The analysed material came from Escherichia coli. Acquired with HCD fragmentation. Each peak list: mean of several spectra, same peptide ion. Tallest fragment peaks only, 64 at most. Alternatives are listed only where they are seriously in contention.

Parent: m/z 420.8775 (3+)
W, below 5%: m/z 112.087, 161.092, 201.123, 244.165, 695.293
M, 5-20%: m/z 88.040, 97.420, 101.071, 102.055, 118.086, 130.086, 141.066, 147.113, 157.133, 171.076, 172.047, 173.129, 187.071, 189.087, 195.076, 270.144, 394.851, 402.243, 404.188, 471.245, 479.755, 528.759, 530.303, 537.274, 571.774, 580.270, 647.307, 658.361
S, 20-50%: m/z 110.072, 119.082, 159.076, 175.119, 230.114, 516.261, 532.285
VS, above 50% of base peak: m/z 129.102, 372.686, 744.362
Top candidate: TQSTVPDKNDR
P(correct): 0.99
Lower-ranked matches: -
Mods: none; Formula: C50H85N17O21; Theoretical neutral mass: 1259.6106 Da; Cleavages seen: 6 of 10; Order taken from the database: T1-Q2, S3-V5, N9-D10
Annotated peaks: 88.040 = imm(D); 101.071 = imm(Q); 112.087 = imm(R-NH3); 161.092 = internal-ST-CO; 171.076 = internal-ST-H2O; 173.129 = internal-TV-CO; 175.119 = y1; 189.087 = internal-ST; 201.123 = internal-TV; 230.114 = b2; 372.686 = y6^2; 404.188 = y3; 516.261 = y9^2; 532.285 = y4; 571.774 = y10-NH3^2; 647.307 = y5; 744.362 = y6